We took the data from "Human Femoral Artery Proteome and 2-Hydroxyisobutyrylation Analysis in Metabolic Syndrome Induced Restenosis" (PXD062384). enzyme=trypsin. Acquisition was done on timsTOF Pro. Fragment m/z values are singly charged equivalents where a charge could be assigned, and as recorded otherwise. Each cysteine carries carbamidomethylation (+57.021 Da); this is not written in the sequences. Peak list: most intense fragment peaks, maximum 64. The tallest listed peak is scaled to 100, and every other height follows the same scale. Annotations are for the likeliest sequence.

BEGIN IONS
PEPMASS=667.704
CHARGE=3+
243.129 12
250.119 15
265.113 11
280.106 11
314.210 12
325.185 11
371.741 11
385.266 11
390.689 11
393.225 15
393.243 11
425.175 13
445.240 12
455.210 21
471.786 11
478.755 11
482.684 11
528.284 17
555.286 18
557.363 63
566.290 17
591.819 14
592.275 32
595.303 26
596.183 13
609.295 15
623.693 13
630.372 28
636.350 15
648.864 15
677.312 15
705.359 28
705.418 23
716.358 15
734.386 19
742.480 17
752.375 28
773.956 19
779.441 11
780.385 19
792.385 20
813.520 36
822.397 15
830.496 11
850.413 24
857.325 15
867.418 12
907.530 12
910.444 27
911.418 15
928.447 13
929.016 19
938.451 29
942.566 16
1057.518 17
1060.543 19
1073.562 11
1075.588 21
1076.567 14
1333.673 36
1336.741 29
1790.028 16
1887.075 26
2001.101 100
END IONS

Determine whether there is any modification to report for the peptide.
Modifications to report: none.

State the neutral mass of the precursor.
With 1.00728 as the proton mass, (m/z − 1.00728) × 3 = 2000.090 Da.

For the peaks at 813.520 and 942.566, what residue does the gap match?
The residue mass of glutamate (E) is 129.043, which matches the gap of 129.046.

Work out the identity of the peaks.
557.363 [y5], 742.480 [y7 +GK], 371.741 [y7(2+)], 813.520 [y8 +A], 942.566 [y9 +E], 471.786 [y9(2+)], 705.418 [y14(2+)], 773.956 [y15(2+) +H], 830.496 [y16(2+) +I], 455.210 [b4], 592.275 [b5 +H], 705.359 [b6 +L], 792.385 [b7 +S], 928.447 [b9-H2O], 2001.101 [parent], 314.210 [int ITV]

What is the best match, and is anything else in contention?
DPEIHLSGPLEAGKPITVK [0.99]

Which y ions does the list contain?
y5, y7, y8, y9, y14, y15 and y16.

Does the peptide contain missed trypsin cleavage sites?
None were missed.

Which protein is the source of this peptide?
Vascular cell adhesion protein 1 (VCAM1, P19320), residues 118 to 136.